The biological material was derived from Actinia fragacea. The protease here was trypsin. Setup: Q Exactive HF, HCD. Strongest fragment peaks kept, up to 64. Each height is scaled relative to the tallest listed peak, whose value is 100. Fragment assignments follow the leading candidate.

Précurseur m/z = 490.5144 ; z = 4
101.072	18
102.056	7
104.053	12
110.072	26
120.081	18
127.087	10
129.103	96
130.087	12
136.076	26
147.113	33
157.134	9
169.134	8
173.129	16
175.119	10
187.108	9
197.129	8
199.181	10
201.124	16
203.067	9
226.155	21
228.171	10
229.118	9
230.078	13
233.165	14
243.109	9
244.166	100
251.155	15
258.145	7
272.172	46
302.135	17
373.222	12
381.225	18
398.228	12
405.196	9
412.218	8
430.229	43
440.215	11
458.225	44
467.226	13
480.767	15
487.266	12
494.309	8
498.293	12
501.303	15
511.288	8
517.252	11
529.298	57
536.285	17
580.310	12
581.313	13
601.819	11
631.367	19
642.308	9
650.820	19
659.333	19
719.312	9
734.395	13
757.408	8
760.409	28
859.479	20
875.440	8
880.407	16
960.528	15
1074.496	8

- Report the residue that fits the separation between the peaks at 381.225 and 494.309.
  The spacing of 113.084 matches leucine or isoleucine (L/I), whose residue mass is 113.084.

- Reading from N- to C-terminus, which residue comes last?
  Lysine, K.

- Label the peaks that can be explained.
  immonium Q at 101.07 | immonium E at 102.06 | immonium H at 110.07 | y1-H2O at 129.10 | y1-NH3 at 130.09 | y1 at 147.11 | internal TV-CO at 173.13 | internal TV at 201.12 | internal SD at 203.07 | y2-H2O at 226.16 | b2 at 228.17 | internal LD at 229.12 | internal DN at 230.08 | internal NQ at 243.11 | y2 at 244.17 | internal SDV at 302.14 | y3 at 381.23 | b4-H2O at 412.22 | b4 at 430.23 | internal QTVE at 458.23 | internal TVEH at 467.23 | y8++ at 480.77 | y4 at 494.31 | a5 at 501.30 | b5-H2O at 511.29 | internal EHLH at 517.25 | b5 at 529.30 | y9-NH3++ at 536.29 | y10++ at 601.82 | y5 at 631.37 | y11-NH3++ at 650.82 | y11++ at 659.33 | b7 at 757.41 | y6 at 760.41 | y7 at 859.48 | y8 at 960.53

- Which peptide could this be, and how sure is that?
  VKSDVLDNQTVEHLHPK (almost certain)